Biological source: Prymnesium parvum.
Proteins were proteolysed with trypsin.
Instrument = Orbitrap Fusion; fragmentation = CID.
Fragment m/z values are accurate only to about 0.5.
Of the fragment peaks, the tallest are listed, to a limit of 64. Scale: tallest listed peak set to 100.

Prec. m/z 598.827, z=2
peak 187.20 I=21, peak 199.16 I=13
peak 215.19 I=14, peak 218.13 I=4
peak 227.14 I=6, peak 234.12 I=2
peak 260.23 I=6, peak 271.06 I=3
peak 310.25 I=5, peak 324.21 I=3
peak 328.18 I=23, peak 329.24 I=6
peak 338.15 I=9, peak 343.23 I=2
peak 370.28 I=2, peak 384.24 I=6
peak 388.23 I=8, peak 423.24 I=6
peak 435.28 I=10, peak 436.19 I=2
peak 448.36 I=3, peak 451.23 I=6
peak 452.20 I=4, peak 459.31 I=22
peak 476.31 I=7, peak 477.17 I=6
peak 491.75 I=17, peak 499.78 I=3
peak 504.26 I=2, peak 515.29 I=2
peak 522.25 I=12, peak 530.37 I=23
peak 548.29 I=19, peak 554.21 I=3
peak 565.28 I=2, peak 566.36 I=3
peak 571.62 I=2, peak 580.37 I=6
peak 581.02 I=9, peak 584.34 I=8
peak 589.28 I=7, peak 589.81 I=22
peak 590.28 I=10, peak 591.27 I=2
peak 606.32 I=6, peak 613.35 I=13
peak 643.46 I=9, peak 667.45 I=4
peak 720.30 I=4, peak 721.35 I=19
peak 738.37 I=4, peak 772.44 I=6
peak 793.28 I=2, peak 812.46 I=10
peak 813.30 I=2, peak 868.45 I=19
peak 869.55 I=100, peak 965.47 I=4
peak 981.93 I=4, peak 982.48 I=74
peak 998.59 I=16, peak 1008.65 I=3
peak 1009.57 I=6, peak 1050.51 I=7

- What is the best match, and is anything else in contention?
  TPEPELAAQLK
Chance of being right: 99%

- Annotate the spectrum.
  199.16 (b2), 260.23 (y2), 310.25 (b3-H2O), 328.18 (b3), 370.28 (y3-H2O), 388.23 (y3), 435.28 (y8^2), 459.31 (y4), 499.78 (y9^2), 530.37 (y5), 548.29 (y10^2), 554.21 (b5), 589.81 (parent-H2O^2), 643.46 (y6), 667.45 (b6), 720.30 (b7-H2O), 738.37 (b7), 772.44 (y7), 869.55 (y8), 998.59 (y9), 1050.51 (b10)